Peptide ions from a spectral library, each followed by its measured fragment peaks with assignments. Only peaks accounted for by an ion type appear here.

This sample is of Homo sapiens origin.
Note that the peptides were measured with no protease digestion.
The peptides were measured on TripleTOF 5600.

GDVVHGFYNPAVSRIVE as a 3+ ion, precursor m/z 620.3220
110.072|0.153 = immonium H
136.076|0.230 = immonium Y
148.060|0.070 = y1
169.094|0.069 = PA internal
272.125|0.067 = b3
343.213|0.117 = VSR internal
480.255|0.095 = a5
495.224|0.080 = b9 2+
508.258|0.128 = b5
565.283|0.163 = b6
603.350|0.474 = y5
684.410|0.086 = y6-H2O
702.416|1.000 = y6
712.346|0.190 = b7
773.445|0.225 = y7
870.514|0.707 = y8
875.414|0.280 = b8
972.444|0.098 = b9-NH3
989.437|0.664 = b9
1086.489|0.102 = b10
1157.535|0.146 = b11
1612.823|0.085 = b15
1693.839|0.121 = b16-H2O
Confidence: confident, 99%

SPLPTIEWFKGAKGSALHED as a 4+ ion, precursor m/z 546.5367
110.071|0.371 = immonium H
157.094|0.472 = a2
185.088|0.276 = b2
280.162|0.070 = b3-H2O
298.170|0.101 = b3
400.146|0.230 = y3
441.240|0.077 = PTIE internal
513.236|0.068 = y4
627.306|0.080 = PTIEW internal
728.338|0.115 = y7
787.860|0.082 = y14 2+
856.432|0.102 = y8
984.469|0.073 = y10
1112.571|0.091 = y11
1181.605|0.099 = b10-H2O
1445.714|0.148 = y13
1574.763|0.203 = y14
1687.866|0.150 = y15
1788.906|0.087 = y16
1867.935|0.145 = y17-H2O
1885.964|1.000 = y17
1999.029|0.125 = y18
Confidence: confident, 99%